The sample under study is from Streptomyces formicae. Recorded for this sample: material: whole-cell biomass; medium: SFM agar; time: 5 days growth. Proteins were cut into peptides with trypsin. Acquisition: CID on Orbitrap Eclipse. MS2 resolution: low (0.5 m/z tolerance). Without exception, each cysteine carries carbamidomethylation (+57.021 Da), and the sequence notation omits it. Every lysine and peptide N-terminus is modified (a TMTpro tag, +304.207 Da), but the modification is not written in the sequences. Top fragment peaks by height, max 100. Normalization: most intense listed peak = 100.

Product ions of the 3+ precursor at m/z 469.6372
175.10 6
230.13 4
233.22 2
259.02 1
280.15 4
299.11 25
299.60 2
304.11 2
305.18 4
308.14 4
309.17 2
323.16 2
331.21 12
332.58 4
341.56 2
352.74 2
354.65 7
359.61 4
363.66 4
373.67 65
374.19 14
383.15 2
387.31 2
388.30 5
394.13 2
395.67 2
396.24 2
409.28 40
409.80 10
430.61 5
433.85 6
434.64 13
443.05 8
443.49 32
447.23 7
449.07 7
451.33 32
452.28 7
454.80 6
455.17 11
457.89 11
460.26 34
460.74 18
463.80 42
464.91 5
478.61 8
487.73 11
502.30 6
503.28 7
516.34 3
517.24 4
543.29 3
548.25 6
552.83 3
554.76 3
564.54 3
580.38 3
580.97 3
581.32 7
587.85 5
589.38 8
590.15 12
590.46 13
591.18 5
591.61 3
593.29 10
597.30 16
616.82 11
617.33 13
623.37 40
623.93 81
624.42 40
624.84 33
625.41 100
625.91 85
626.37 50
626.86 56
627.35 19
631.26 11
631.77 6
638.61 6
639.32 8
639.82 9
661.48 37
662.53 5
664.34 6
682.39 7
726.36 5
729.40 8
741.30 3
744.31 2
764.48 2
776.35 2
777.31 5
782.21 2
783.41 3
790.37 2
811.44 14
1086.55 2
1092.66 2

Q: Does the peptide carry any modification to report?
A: The answer is no.

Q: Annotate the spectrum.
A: y1 451.33; y2 564.54; y3 661.48; y3^2 331.21; y4^2 409.28; y6^2 502.30; b3 590.46; b4^2 373.67; y5-H2O^2 457.89; prec-H2O^3 463.80; y1 M+1 452.28; y3 M+1 662.53

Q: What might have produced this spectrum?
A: {"VADRPIK": 0.98}